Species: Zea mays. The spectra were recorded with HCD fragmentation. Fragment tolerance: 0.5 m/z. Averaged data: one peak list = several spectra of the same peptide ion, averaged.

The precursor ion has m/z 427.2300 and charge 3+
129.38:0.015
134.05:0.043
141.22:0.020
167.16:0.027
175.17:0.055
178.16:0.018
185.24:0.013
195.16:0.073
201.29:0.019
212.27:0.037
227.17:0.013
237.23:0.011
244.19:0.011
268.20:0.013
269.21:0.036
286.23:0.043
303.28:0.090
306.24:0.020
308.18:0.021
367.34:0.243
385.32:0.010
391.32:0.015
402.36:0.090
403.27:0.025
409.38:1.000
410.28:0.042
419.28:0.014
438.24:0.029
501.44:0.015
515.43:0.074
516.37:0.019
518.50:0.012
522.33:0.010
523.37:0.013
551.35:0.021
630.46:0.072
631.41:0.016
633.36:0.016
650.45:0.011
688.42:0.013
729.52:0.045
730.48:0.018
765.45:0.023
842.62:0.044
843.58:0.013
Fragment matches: 175.17 y1; 286.23 y2-NH3; 303.28 y2; 402.36 y3; 403.27 y3 isotope; 438.24 b4; 515.43 y4; 516.37 y4 isotope; 551.35 b5; 630.46 y5; 631.41 y5 isotope; 650.45 b6; 729.52 y6; 730.48 y6 isotope; 765.45 b7; 842.62 y7; 843.58 y7 isotope
Candidates:
* DQGHLVDLVQR (prob. 0.99)
Modified residues: none | Theoretical neutral mass: 1278.6680 Da | Share of listed intensity explained: 28% | Bonds covered: 7 of 10 | Order taken from the database: D1-H4